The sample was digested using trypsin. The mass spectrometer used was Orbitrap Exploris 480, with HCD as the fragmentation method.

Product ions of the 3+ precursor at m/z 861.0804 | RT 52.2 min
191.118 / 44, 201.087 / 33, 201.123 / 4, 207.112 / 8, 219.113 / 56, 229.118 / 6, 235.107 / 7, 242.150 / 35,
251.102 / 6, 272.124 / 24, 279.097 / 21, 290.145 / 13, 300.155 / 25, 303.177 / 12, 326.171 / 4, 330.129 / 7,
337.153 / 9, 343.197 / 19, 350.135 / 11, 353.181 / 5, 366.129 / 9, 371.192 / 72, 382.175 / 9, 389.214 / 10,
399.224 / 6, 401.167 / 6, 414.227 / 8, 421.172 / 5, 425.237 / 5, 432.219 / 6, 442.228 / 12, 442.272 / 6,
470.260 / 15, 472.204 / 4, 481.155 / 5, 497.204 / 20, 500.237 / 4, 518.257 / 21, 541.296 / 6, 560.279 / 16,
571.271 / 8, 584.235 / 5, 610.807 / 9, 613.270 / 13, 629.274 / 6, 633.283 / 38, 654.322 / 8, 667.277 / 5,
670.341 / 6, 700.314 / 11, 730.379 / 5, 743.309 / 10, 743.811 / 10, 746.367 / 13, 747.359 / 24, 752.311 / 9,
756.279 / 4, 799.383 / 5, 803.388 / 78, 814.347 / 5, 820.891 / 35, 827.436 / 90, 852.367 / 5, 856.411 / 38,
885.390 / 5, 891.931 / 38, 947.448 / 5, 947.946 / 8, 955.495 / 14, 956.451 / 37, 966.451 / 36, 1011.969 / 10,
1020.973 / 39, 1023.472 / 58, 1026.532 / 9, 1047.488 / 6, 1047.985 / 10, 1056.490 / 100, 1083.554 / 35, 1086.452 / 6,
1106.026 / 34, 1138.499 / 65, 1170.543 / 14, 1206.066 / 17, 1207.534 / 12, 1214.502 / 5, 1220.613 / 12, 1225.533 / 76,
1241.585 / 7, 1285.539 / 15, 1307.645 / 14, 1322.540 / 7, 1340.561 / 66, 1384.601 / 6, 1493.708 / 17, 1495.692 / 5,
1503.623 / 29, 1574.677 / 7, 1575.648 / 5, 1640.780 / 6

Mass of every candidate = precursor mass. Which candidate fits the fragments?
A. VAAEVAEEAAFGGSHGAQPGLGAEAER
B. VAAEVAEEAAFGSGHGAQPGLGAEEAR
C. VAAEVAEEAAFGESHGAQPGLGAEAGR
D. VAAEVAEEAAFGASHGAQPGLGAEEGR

VAAEVAEEAAFGESHGAQPGLGAEAGR, choice C. Matches among the b and y ions: 19 for A, 19 for B, 31 for C and 19 for D.

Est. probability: 99%
Fragment matches:
191.118 → int AF-CO
201.087 → int AE
201.123 → int EV-CO
219.113 → int AF
229.118 → int EV
242.150 → b3
272.124 → int AAE
300.155 → int AEV
303.177 → y3
330.129 → int AEE
343.197 → a4
353.181 → b4-H2O
371.192 → b4
401.167 → int AEEA
421.172 → int FGES
432.219 → y4
470.260 → b5
541.296 → b6
560.279 → y6
610.807 → y13^2
654.322 → y14^2
670.341 → b7
730.379 → y8
747.359 → y16^2
799.383 → b8
820.891 → y17^2
827.436 → y9
856.411 → y18^2
891.931 → y19^2
947.448 → y20-H2O^2
947.946 → y20-H2O^2 isotope
955.495 → y10
956.451 → y20^2
1011.969 → y21-H2O^2
1020.973 → y21^2
1026.532 → y11
1047.488 → y22-H2O^2
1047.985 → y22-NH3^2
1056.490 → y22^2
1083.554 → y12
1106.026 → y23^2
1170.543 → y24^2
1206.066 → y25^2
1220.613 → y13
1241.585 → y26^2
1307.645 → y14
1493.708 → y16
1640.780 → y17